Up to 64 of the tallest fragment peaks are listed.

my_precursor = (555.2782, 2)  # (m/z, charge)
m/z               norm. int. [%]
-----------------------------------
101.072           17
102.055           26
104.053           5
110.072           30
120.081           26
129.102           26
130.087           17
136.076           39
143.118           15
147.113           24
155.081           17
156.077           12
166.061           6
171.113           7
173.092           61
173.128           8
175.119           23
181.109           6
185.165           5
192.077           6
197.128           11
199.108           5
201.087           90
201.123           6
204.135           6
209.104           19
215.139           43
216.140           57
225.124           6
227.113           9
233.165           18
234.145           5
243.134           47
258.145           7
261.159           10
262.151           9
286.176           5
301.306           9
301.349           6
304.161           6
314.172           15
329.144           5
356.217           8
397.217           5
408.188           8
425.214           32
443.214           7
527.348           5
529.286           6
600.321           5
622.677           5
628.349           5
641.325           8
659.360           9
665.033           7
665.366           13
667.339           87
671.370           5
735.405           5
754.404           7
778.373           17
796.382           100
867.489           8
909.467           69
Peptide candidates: {"AEIELEYSR": 0.99}
Monoisotopic mass: 1108.5401 Da
Precursor error: +1.6 ppm
Backbone bonds with an ion: 6 of 8
From protein: SLIT-ROBO Rho GTPase-activating protein 3 (Srgap3, Q812A2)
Position in protein: 57-65
Organism: Mus musculus
Residues the ladder does not order: A1-E2, L5-E6
Assignments: 796.382 (y6), 201.087 (b2), 667.339 (y5), 909.467 (y7), 173.092 (a2), 243.134 (EI internal), 215.139 (EI-CO internal), 136.076 (imm. Y), 425.214 (y3), 102.055 (imm. E), 175.119 (y1), 778.373 (y6-H2O), 314.172 (b3), 262.151 (y2), 408.188 (y3-NH3), 356.217 (IEL internal), 443.214 (b4), 225.124 (EI-H2O internal), 286.176 (a3)

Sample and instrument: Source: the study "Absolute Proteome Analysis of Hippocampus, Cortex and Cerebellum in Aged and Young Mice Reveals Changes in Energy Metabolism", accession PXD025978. The sample comes from Mus musculus. Sample details: strain: C57BL/10J; extract: SDS lysate, MED FASP LysC and trypsin digest. The proteins underwent trypsin digestion. The instrument in this experiment was Q Exactive HF; ions were fragmented by HCD.